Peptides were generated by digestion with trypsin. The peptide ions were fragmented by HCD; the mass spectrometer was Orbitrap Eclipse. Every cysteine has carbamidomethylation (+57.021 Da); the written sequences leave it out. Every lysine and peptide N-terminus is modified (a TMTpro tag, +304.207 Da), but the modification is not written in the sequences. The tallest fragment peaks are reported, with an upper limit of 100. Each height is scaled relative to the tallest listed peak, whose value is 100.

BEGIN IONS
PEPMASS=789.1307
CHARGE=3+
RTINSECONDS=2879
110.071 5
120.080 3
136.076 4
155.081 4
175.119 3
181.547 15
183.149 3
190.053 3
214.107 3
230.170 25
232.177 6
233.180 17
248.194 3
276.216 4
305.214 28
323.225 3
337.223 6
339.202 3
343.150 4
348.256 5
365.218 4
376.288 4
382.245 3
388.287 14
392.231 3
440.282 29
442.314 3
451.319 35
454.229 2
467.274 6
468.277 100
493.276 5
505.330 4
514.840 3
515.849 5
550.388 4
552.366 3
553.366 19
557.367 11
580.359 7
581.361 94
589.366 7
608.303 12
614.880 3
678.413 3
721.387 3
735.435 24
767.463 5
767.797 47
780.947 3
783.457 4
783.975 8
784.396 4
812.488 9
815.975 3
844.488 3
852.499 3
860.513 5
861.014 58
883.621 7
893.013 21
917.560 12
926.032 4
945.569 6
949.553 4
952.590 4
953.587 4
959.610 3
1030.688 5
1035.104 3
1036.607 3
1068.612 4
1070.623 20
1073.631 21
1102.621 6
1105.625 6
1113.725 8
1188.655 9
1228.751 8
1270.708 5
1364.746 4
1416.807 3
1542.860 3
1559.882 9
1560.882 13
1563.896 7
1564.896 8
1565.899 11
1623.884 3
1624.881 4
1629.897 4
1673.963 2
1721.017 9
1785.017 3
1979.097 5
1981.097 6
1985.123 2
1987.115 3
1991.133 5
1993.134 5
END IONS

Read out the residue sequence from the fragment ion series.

The precursor is at m/z 789.1307, its charge is 3+, and its neutral mass is 2364.370 Da.

y ladder as read from the C-terminus, with water plus a proton (19.018) as the base:
y1 451.319: +432.301 = K(+304.21)
y2 883.621: +432.302 = K(+304.21)
y3 1030.688: +147.067 = F
y? 1785.017: +754.329 = an open gap
Subtract the last y ion from the whole peptide (MH+): 580.36 = a mass that would fit L/I + Y, after taking off the terminal +304.21

b series | from N-terminus | start H+ (1.007):
b1 468.277: +467.270 = Y with the terminal +304.21
b2 581.361: +113.084 = L/I
b3 678.413: +97.052 = P
b4 735.435: +57.022 = G
b6 945.569: +210.134 = a mass that would fit L/I + P
b7 1073.631: +128.062 = Q
b8 1188.655: +115.024 = D

Joining the ladders at b 1188.655 and y 1030.688: 147.04 = M(+15.99)

These steps get as far as YLPG{210.134}QDM(ox)FKK, leaving the gaps open. Mass does not tell L from I, so L stands for either.

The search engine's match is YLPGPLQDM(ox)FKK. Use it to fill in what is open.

Gap 210.134 -> PL (210.137)
Calculated mass 2364.370 Da; observed 2364.370 Da.

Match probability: 0.99
Peak assignments: {"451.319": "y1+", "883.621": "y2+", "442.314": "y2++", "1030.688": "y3+", "515.849": "y3++", "589.366": "y4++", "815.975": "y8++", "844.488": "y9++", "1785.017": "y10+", "893.013": "y10++", "949.553": "y11++", "468.277": "b1+", "581.361": "b2+", "678.413": "b3+", "735.435": "b4+", "945.569": "b6+", "1073.631": "b7+", "1188.655": "b8+", "1113.725": "y4-CH4SO+", "557.367": "y4-CH4SO++", "1228.751": "y5-CH4SO+", "783.975": "y8-CH4SO++", "812.488": "y9-CH4SO++", "1721.017": "y10-CH4SO+", "861.014": "y10-CH4SO++", "917.560": "y11-CH4SO++", "440.282": "a1+", "553.366": "a2+", "767.797": "prec-CH4SO+++", "783.457": "prec-NH3+++", "155.081": "PG internal", "339.202": "PLQ internal", "365.218": "LPGP internal", "454.229": "PLQD internal", "493.276": "PGPLQ internal", "608.303": "PGPLQD internal", "120.080": "Imm-F", "136.076": "Imm-Y", "305.214": "intact tag"}